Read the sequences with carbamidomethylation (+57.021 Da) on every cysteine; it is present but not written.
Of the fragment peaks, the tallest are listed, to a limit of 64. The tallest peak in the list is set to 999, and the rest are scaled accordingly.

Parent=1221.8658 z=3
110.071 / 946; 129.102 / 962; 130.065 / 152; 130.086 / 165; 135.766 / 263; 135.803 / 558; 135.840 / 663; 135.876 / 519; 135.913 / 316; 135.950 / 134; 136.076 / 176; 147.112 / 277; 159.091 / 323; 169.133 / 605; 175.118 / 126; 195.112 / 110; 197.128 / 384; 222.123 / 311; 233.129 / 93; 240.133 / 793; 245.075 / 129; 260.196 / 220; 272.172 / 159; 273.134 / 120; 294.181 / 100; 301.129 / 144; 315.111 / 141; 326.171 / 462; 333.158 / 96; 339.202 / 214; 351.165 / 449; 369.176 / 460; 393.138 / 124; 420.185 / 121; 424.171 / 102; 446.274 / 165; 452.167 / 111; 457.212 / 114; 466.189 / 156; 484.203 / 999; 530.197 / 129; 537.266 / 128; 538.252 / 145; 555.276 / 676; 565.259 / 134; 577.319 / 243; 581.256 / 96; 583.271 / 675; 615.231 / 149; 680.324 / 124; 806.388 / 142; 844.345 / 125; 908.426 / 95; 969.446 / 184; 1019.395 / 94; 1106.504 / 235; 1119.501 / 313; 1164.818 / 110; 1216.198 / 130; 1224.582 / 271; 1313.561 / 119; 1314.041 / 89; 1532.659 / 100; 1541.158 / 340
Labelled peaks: 147.112 -> y1 +K; 260.196 -> y2 +L; 446.274 -> y3 +W; 577.319 -> y4 +M; 806.388 -> y6 +ND; 969.446 -> y7 +Y; 1106.504 -> y8 +H; 1119.501 -> y17++; 1541.158 -> y25++; 240.133 -> b2 +(pyro)-EK; 369.176 -> b3 +E; 484.203 -> b4 +D; 583.271 -> b5 +V; 680.324 -> b6 +P; 908.426 -> b8 +VE; 129.102 -> y1-H2O; 130.086 -> y1-NH3; 1532.659 -> y25-NH3++; 222.123 -> b2-H2O; 351.165 -> b3-H2O; 466.189 -> b4-H2O; 565.259 -> b5-H2O; 555.276 -> a5; 1216.198 -> prec-NH3+++; 169.133 -> int(VP-CO); 197.128 -> int(VP); 245.075 -> int(ED); 273.134 -> int(HY-CO); 301.129 -> int(HY); 315.111 -> int(PGC); 326.171 -> int(PVE); 393.138 -> int(YND); 452.167 -> int(PGCH); 457.212 -> int(PVEM); 530.197 -> int(HYND); 615.231 -> int(PGCHY); 110.071 -> Imm-H; 136.076 -> Imm-Y; 159.091 -> Imm-W
Possible peptides:
- (pyro)-EKEDVPVEMSNGEPGCHYFEQLHYNDMWLK, probability 0.40

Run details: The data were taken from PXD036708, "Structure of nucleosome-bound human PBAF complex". The sample was sourced from Homo sapiens. Experimental condition: strain: Expi293F; material: purified recombinant PBAF complex bound to acetylated nucleosome; treatment: DSS cross-linking with ADP-BeF3. Proteolysis was carried out with trypsin. For these measurements the instrument was Q Exactive and fragmentation was done by HCD.